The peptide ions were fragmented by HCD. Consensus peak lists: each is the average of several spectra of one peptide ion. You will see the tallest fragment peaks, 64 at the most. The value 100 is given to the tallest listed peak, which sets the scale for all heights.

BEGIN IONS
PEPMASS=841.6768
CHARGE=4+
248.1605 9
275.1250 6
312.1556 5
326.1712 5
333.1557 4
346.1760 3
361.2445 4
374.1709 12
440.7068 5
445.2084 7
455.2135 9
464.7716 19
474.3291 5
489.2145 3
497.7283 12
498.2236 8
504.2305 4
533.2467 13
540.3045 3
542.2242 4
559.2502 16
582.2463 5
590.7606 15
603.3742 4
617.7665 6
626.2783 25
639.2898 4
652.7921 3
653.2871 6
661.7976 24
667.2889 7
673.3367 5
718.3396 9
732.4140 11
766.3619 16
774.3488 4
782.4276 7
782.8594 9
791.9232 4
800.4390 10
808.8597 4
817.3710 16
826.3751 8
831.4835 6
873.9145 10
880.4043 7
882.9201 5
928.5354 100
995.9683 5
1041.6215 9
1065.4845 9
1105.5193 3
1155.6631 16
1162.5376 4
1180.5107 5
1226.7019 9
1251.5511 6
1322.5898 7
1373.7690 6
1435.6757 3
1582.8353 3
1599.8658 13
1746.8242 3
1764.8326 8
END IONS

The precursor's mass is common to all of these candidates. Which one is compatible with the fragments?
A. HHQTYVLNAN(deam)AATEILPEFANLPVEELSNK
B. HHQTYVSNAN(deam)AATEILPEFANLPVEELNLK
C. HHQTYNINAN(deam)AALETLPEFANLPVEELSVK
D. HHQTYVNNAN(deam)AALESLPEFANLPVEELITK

Best fit: D
Count of matched b and y ions: 4 for A, 4 for B, 3 for C and 36 for D.

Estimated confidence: 98%
Labelled peaks: 248.16 [y2+], 275.13 [b2+], 326.17 [internal PVE], 333.16 [internal FAN], 361.24 [y3+], 374.17 [internal PEF], 440.71 [b7++], 445.21 [internal PEFA], 455.21 [internal PVEE], 464.77 [y8++], 474.33 [y4+], 489.21 [b8-NH3++], 497.73 [b8++], 498.22 [b8++ 13C], 504.23 [b4+], 533.25 [b9++], 559.25 [internal PEFAN], 582.25 [b10-NH3++], 590.76 [b10++], 603.37 [y5+], 617.77 [b11-NH3++], 626.28 [b11++], 652.79 [b12-H2O++], 653.29 [b12-NH3++], 661.80 [b12++], 667.29 [b5+], 718.34 [b13++], 732.41 [y6+], 766.36 [b6+], 774.35 [b14-NH3++], 782.86 [b14++], 791.92 [y14-NH3++], 800.44 [y14++], 817.37 [b15-H2O++], 826.38 [b15++], 831.48 [y7+], 873.91 [b16-H2O++], 880.40 [b7+], 882.92 [b16++], 928.54 [y8+], 995.97 [b18++], 1041.62 [y9+], 1065.48 [b9+], 1155.66 [y10+], 1180.51 [b10+], 1226.70 [y11+], 1251.55 [b11+], 1322.59 [b12+], 1373.77 [y12+], 1435.68 [b13+], 1582.84 [y14-NH3+], 1599.87 [y14+], 1746.82 [b16-H2O+], 1764.83 [b16+]